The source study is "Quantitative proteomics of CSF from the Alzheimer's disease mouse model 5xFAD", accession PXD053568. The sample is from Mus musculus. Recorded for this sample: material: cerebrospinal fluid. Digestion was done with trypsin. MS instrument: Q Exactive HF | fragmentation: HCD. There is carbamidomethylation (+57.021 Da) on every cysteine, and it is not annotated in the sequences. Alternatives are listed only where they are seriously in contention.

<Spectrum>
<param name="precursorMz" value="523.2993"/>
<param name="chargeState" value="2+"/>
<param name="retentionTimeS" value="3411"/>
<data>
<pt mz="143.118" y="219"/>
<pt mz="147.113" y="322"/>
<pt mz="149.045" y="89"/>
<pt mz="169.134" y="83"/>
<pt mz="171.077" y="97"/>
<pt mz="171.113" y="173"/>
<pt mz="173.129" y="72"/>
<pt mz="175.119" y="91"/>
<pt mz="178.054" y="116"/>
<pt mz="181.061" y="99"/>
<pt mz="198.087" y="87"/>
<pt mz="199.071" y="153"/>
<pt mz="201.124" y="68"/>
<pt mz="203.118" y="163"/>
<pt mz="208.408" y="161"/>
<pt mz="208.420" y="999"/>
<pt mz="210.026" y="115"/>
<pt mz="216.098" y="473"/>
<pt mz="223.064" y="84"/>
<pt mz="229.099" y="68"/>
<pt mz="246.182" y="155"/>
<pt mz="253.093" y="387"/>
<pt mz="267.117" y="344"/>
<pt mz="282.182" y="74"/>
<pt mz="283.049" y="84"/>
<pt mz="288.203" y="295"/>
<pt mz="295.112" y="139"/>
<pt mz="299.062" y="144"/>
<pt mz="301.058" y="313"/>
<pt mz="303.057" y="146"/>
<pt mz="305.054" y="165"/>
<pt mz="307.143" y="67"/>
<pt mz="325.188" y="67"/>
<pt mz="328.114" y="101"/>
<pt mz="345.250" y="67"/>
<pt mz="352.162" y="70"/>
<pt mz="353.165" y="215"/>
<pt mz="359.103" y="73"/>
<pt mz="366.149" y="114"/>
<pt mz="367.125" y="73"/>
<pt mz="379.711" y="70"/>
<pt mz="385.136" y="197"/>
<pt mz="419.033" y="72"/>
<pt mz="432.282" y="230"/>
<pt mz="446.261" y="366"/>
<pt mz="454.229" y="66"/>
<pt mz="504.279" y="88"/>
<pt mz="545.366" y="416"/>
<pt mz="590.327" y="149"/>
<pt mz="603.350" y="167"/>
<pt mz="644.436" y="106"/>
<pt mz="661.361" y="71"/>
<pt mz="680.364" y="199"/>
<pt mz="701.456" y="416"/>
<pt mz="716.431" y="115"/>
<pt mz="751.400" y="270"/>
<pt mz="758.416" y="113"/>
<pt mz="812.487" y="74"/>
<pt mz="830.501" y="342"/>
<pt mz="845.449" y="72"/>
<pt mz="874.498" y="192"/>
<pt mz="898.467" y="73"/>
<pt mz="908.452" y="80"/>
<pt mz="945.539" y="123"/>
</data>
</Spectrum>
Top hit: TNEGVLSVVK
Probability: 99%
Mods: none
Molecular formula: C45H80N12O16
Monoisotopic mass: 1044.5815 Da
Mass error: +2.4 ppm
Bond coverage: 8 of 9
From protein: Cadherin-15 (Cdh15, P33146)
Location: 316-325
Precursor neutral mass: 1044.584 Da
Peaks accounted for: 147.113 = y1 | 198.087 = b2-H2O | 199.071 = b2-NH3 | 216.098 = b2 | 246.182 = y2 | 328.114 = b3-NH3 | 345.250 = y3 | 385.136 = b4-NH3 | 432.282 = y4 | 545.366 = y5 | 644.436 = y6 | 701.456 = y7 | 812.487 = y8-H2O | 830.501 = y8